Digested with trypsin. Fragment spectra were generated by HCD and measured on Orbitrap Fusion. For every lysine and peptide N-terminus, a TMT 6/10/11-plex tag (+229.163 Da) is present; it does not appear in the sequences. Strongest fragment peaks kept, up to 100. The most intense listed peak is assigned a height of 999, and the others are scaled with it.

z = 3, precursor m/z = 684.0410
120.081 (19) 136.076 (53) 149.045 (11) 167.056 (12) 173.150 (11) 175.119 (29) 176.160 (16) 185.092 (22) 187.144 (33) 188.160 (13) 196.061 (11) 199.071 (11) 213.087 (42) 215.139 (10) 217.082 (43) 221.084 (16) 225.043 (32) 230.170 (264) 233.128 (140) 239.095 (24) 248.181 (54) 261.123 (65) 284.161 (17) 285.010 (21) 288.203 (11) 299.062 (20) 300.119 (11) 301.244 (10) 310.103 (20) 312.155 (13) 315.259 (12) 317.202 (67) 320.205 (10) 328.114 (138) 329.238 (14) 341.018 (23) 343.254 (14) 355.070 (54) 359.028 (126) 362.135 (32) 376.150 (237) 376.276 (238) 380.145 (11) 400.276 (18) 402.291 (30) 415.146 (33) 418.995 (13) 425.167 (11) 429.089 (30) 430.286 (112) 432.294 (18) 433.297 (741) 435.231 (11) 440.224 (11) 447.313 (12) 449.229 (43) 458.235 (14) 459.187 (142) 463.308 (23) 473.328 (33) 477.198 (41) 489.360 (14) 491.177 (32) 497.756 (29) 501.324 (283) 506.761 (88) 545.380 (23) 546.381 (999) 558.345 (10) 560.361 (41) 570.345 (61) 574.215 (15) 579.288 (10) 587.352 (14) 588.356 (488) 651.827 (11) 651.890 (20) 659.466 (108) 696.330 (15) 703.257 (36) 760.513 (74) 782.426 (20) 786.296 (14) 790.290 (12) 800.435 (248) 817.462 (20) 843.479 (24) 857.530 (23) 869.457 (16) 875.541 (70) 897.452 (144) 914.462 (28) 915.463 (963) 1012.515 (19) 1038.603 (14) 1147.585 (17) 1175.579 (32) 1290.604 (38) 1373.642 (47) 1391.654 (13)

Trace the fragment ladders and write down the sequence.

Precursor neutral mass is 2049.101 Da (m/z 684.0410, charge state 3+).

The y-ion series, read from the C-terminus, with a start of 19.018 (water plus a proton):
y1 376.276: +357.258 = K(+229.16)
y2 433.297: +57.021 = G
y3 546.381: +113.084 = L/I
y4 659.466: +113.085 = L/I
y5 760.513: +101.047 = T
y6 875.541: +115.028 = D
y7 1038.603: +163.062 = Y
From the last y ion to the whole peptide (MH+): 1011.51 = a stretch that the mass alone does not identify

b-ion series, N-terminus onward, starting at 1.007 (a proton):
b1 317.202: +316.195 = S with the terminal +229.16
b2 430.286: +113.084 = L/I
b3 501.324: +71.038 = A
b4 588.356: +87.032 = S
b6 800.435: +212.079 = a gap consistent with D + P
b7 915.463: +115.028 = D
b8 1012.515: +97.052 = P
b9 1175.579: +163.064 = Y
b10 1290.604: +115.025 = D
b11 1391.654: +101.050 = T

The steps fix SLAS<212.079>DPYDTLLGK, where a mass stands for residues that they leave open. Read L as L or I.

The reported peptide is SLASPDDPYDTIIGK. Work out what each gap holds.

212.079 Da is PD, whose residues add up to 212.080.
Whole peptide: calculated 2049.104 Da, measured 2049.101.

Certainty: 99%
Peak identities: y1 (376.276); y2 (433.297); y3 (546.381); y4 (659.466); y5 (760.513); y6 (875.541); y7 (1038.603); b1 (317.202); b2 (430.286); b3 (501.324); b4 (588.356); b6 (800.435); b7 (915.463); b8 (1012.515); b9 (1175.579); b10 (1290.604); b11 (1391.654); y6-H2O (857.530); b4-H2O (570.345); b6-H2O (782.426); b7-H2O (897.452); b11-H2O (1373.642); a2 (402.291); a3 (473.328); a4 (560.361); a9 (1147.585); internal-SP (185.092); internal-TI-CO (187.144); internal-DT-H2O (199.071); internal-PD (213.087); internal-TI (215.139); internal-DT (217.082); internal-PY-CO (233.128); internal-PY (261.123); internal-SPD (300.119); internal-PDD (328.114); internal-YDT-H2O (362.135); internal-DPY (376.150); internal-YDT (380.145); internal-SPDD (415.146); internal-PDDP (425.167); internal-PYDT (477.198); internal-DDPY (491.177); internal-PDDPYD (703.257); imm(Y) (136.076); cleaved tag (230.170)